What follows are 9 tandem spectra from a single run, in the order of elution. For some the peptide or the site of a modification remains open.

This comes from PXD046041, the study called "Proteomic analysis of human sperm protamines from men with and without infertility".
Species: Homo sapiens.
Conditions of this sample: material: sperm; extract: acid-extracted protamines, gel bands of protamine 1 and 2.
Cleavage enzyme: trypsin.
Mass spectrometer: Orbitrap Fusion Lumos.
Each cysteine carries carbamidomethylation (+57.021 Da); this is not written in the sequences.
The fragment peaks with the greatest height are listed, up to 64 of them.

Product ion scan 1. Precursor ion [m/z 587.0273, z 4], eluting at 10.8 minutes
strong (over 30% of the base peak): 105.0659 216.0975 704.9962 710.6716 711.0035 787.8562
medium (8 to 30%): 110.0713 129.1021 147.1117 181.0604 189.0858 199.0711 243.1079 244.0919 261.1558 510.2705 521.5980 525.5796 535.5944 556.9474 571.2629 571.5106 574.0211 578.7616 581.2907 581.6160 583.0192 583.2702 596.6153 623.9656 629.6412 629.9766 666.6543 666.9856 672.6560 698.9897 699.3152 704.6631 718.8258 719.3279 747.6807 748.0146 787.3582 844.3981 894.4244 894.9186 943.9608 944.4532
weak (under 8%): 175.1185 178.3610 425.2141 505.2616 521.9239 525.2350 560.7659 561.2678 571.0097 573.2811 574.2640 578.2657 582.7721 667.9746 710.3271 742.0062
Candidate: SQN[Deamidated]QVTIHSQDQEHGHKENK, 0.40; alternatively SQNQ[Deamidated]VTIHSQDQEHGHKENK, 0.20; alternatively SQNQVTIHSQDQ[Deamidated]EHGHKENK, 0.10; alternatively SQNQVTIHSQ[Deamidated]DQEHGHKENK, 0.05
Neutral mass: 2344.080 Da
Assigned peaks (first sequence): y(1) 147.1117; y(2) 261.1558; y(7)(2+) 425.2141; y(12)(2+) 718.8258; y(13)(2+) 787.3582; y(13)(3+) 525.2350; y(15)(2+) 894.4244; y(15)(3+) 596.6153; y(16)(2+) 943.9608; y(16)(3+) 629.6412; y(18)(3+) 710.6716; b(2) 216.0975; y(1)-18 129.1021; y(12)-17(2+) 710.3271; b(2)-17 199.0711; parent-17(4+) 582.7721; imm H 110.0713; y(16)(3+)+i 629.9766; y(18)(3+)+i 711.0035; y(12)(2+)+i 719.3279; y(13)(2+)+i 787.8562; y(15)(2+)+i 894.9186

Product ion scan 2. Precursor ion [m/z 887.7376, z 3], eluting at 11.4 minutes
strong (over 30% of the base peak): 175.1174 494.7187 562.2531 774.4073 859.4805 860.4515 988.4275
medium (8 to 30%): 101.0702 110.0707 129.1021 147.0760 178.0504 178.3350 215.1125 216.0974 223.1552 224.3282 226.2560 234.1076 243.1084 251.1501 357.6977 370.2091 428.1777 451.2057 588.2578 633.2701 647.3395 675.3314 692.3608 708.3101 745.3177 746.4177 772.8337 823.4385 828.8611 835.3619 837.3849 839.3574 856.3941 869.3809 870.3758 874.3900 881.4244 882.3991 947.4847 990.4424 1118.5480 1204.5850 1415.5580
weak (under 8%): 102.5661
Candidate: GGQAHHGTQNPSQDQGNSPSGKGLSSQ, 0.90
Elemental formula: C105H165N39O43; Mass error: -0.5 ppm; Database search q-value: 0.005; Neutral mass: 2660.191 Da; Cleavage: one end was not made by the enzyme
Assigned peaks: y(1) 147.0760; y(2) 234.1076; y(9) 860.4515; y(10) 947.4847; y(12) 1118.5480; y(17)(2+) 837.3849; b(3) 243.1084; b(5) 451.2057; b(6) 588.2578; b(9) 874.3900; b(10) 988.4275; b(10)(2+) 494.7187; b(14)(2+) 708.3101; y(2)-18 216.0974; y(17)-17(2+) 828.8611; b(9)-18 856.3941; a(3) 215.1125; int(PSGK) 370.2091; int(PSQD) 428.1777; imm Q 101.0702; imm H 110.0707

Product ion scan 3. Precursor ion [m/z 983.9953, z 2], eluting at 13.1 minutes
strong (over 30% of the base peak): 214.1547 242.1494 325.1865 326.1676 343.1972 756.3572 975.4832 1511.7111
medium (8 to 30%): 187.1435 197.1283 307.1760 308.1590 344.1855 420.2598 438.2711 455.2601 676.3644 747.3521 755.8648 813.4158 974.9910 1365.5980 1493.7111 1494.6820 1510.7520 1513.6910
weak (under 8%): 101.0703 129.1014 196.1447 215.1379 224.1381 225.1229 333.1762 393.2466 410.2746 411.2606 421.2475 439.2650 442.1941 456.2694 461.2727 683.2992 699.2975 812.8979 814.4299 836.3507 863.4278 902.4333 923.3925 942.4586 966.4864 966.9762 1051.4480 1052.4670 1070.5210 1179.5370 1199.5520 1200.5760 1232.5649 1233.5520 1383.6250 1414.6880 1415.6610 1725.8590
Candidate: QITIPSQEQEHSQKAN[Deamidated]K, 0.95
Elemental formula: C82H135N25O31; Mass error: +0.2 ppm; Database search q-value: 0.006; Neutral mass: 1965.976 Da
Assigned peaks: y(3) 333.1762; y(4) 461.2727; y(6) 676.3644; y(7) 813.4158; y(8) 942.4586; y(9) 1070.5210; y(10) 1199.5520; y(13) 1511.7111; y(13)(2+) 756.3572; y(14)(2+) 812.8979; y(15) 1725.8590; y(15)(2+) 863.4278; b(2) 242.1494; b(3) 343.1972; y(1)-18 129.1014; y(13)-18 1493.7111; y(13)-17 1494.6820; y(13)-18(2+) 747.3521; b(2)-18 224.1381; b(2)-17 225.1229; b(3)-18 325.1865; b(3)-17 326.1676; b(4)-18 438.2711; b(16)-17(2+) 902.4333; a(1) 101.0703; a(2) 214.1547; parent-18(2+) 974.9910; parent-17(2+) 975.4832; int(IT-28) 187.1435; int(IT-18) 197.1283; int(IT) 215.1379; int(PSQE) 442.1941; int(PSQEQE) 699.2975

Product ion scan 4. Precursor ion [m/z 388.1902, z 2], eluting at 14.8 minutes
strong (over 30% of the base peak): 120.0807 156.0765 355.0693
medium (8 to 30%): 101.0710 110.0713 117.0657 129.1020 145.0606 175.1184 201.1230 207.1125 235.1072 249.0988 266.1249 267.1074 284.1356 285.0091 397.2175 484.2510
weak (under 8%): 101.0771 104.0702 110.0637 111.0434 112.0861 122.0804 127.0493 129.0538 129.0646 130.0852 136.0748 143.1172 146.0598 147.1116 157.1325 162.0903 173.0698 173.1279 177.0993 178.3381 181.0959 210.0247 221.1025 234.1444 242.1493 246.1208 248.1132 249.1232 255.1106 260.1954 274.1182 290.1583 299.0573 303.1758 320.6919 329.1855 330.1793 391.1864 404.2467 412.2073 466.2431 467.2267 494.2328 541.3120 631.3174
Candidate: GSFSIQH, 0.99
Elemental formula: C34H50N10O11; Mass error: -0.3 ppm; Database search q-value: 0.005; Neutral mass: 774.366 Da; Cleavage: one end was not made by the enzyme
Assigned peaks: y(1) 156.0765; y(2) 284.1356; y(3) 397.2175; y(4) 484.2510; y(5) 631.3174; b(2) 145.0606; y(2)-18 266.1249; y(2)-17 267.1074; y(4)-18 466.2431; y(4)-17 467.2267; b(2)-18 127.0493; b(3)-18 274.1182; a(2) 117.0657; int(SI-28) 173.1279; int(SI) 201.1230; int(SF-28) 207.1125; int(SF) 235.1072; int(IQ) 242.1493; imm Q 101.0710; imm H 110.0713; imm F 120.0807

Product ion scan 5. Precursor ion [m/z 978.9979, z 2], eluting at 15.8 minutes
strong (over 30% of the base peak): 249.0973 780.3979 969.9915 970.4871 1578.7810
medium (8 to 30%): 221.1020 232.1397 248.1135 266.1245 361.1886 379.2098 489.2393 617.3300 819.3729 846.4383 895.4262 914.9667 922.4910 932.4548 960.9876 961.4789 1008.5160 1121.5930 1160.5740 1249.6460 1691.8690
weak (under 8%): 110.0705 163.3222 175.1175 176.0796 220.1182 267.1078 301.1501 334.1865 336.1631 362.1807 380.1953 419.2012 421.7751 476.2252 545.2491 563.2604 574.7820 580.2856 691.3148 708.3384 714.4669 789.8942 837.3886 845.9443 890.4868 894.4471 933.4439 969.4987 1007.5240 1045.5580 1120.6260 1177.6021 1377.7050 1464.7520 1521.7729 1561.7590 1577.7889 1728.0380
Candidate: QHLGGSQQLLN[Deamidated]YKQEGR, 0.80; alternatively QHLGGSQQ[Deamidated]LLNYKQEGR, 0.15
Neutral mass: 1955.981 Da
Assigned peaks (first sequence): y(1) 175.1175; y(2) 232.1397; y(3) 361.1886; y(4) 489.2393; y(5) 617.3300; y(6) 780.3979; y(7) 895.4262; y(8) 1008.5160; y(9) 1121.5930; y(10) 1249.6460; y(11) 1377.7050; y(12) 1464.7520; y(13) 1521.7729; y(14) 1578.7810; y(14)(2+) 789.8942; y(15) 1691.8690; y(15)(2+) 846.4383; y(16)(2+) 914.9667; b(2) 266.1245; b(3) 379.2098; b(6) 580.2856; b(7) 708.3384; b(11) 1177.6021; y(14)-17 1561.7590; b(2)-18 248.1135; b(2)-17 249.0973; b(3)-17 362.1807; b(4)-17 419.2012; b(5)-17 476.2252; b(6)-17 563.2604; b(7)-17 691.3148; b(8)-17 819.3729; b(9)-17 932.4548; b(10)-17 1045.5580; b(11)-17 1160.5740; parent-18(2+) 969.9915; parent-17(2+) 970.4871; imm H 110.0705

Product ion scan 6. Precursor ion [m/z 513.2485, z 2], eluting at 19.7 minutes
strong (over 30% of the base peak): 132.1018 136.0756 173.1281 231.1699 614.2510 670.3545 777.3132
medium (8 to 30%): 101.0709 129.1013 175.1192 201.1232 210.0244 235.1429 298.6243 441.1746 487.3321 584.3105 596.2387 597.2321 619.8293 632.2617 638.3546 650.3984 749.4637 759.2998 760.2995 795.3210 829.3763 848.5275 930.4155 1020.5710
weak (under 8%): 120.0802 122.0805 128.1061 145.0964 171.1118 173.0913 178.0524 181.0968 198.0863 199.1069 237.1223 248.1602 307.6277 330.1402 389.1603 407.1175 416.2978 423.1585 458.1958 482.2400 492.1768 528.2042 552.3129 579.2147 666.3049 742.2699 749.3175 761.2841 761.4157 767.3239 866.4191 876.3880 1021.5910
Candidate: QGGSQSSYVL, 0.99
Elemental formula: C43H68N12O17; Mass error: -0.1 ppm; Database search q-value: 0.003; Neutral mass: 1024.482 Da; Cleavage: one end was not made by the enzyme
Assigned peaks: y(1) 132.1018; y(2) 231.1699; b(4) 330.1402; b(5) 458.1958; b(7) 632.2617; b(8) 795.3210; b(5)-17 441.1746; b(6)-17 528.2042; b(7)-18 614.2510; b(8)-18 777.3132; b(9)-18 876.3880; a(1) 101.0709; imm Y 136.0756

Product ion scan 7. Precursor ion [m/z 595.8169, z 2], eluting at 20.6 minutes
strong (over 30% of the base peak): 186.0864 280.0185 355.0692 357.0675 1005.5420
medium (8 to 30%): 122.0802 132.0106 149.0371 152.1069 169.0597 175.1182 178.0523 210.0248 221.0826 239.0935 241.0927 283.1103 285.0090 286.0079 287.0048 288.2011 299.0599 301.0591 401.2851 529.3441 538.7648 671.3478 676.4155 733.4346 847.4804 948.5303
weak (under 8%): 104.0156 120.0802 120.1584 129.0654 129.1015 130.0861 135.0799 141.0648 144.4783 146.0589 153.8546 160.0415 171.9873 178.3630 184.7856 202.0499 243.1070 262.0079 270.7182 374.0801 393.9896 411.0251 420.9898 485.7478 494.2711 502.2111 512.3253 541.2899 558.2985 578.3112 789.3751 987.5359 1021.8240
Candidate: GQGTNGFQLLR, 0.99
Elemental formula: C51H83N17O16; Mass error: -0.9 ppm; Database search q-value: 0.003; Neutral mass: 1189.619 Da; Cleavage: one end was not made by the enzyme
Assigned peaks: y(1) 175.1182; y(2) 288.2011; y(3) 401.2851; y(4) 529.3441; y(5) 676.4155; y(6) 733.4346; y(7) 847.4804; y(8) 948.5303; y(9) 1005.5420; b(2) 186.0864; b(3) 243.1070; y(4)-17 512.3253; y(9)-18 987.5359; y(9)-18(2+) 494.2711; y(10)-18(2+) 558.2985; b(2)-17 169.0597; imm F 120.0802

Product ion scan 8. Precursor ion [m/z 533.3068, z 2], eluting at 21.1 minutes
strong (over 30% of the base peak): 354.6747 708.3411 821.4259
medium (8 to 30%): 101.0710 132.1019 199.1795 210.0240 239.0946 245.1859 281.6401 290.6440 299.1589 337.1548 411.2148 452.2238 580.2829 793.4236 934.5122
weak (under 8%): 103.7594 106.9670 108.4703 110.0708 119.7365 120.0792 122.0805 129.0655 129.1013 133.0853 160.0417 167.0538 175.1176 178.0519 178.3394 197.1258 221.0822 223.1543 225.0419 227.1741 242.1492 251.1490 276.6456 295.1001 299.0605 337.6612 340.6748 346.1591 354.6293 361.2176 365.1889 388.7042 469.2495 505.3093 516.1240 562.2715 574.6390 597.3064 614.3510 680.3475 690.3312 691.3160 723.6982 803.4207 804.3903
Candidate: not identified
Neutral mass: 1064.599 Da

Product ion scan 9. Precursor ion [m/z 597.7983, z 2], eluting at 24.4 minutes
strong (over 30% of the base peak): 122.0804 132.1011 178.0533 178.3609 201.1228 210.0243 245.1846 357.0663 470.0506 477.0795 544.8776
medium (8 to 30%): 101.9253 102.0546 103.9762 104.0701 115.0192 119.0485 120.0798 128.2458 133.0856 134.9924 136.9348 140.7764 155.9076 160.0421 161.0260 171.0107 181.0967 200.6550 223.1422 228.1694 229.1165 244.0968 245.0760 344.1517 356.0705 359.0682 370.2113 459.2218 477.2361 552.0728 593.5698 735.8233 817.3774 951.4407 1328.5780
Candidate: DIFTTQDELL, 0.70
Neutral mass: 1193.582 Da
Assigned peaks: y(1) 132.1011; y(2) 245.1846; b(2) 229.1165; b(4) 477.2361; b(4)-18 459.2218; a(2) 201.1228; imm E 102.0546; imm F 120.0798